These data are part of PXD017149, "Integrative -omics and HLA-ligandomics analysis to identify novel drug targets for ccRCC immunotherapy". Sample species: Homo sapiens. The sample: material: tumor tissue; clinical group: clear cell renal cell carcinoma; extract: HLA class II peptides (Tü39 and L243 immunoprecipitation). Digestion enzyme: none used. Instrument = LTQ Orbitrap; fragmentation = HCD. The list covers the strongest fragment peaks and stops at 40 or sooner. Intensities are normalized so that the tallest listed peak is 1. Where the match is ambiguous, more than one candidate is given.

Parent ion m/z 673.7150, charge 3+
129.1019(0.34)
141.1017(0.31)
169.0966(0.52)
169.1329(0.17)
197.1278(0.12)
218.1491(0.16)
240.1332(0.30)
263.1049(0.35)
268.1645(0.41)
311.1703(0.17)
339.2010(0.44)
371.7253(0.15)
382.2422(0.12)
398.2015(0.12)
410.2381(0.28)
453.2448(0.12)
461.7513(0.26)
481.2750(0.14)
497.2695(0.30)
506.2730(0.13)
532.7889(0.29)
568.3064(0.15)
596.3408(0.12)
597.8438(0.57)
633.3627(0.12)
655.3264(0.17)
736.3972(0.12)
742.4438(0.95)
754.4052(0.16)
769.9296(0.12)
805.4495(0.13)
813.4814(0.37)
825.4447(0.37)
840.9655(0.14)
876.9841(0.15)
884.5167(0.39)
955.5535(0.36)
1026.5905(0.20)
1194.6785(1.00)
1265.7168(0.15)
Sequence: APVAAATTAAPAAAAAPAKVEAK, probable; or PAVAAATTAAPAAAAAPAKVEAK, outside chance
Two adjacent residues could be the other way round.
PTMs: none; Molecular formula: C89H151N25O28; Matched intensity: 82%; Bonds covered: 13 of 22; Source protein: Large ribosomal subunit protein uL10 (RPLP0, P05388); Stretches of unproven order: A1-P2, T7-A9, P11-A12, P17-E21, A22-K23
Matched peaks for the leading candidate: y1-H2O+ at 129.1019 | a2+ at 141.1017 | b2+ at 169.0966 | int. PV-CO at 169.1329 | int. PV at 197.1278 | y2+ at 218.1491 | int. AAP at 240.1332 | b3+ at 268.1645 | int. AAPA at 311.1703 | b4+ at 339.2010 | y7++ at 371.7253 | a5+ at 382.2422 | b5+ at 410.2381 | int. PAAAAA at 453.2448 | b6+ at 481.2750 | int. PAKVEA at 596.3408 | y13++ at 597.8438 | y14++ at 633.3627 | b9-H2O+ at 736.3972 | y7+ at 742.4438 | b9+ at 754.4052 | y17++ at 769.9296 | y18++ at 805.4495 | y8+ at 813.4814 | b10+ at 825.4447 | y19++ at 840.9655 | y9+ at 884.5167 | y10+ at 955.5535 | y11+ at 1026.5905 | y13+ at 1194.6785 | y14+ at 1265.7168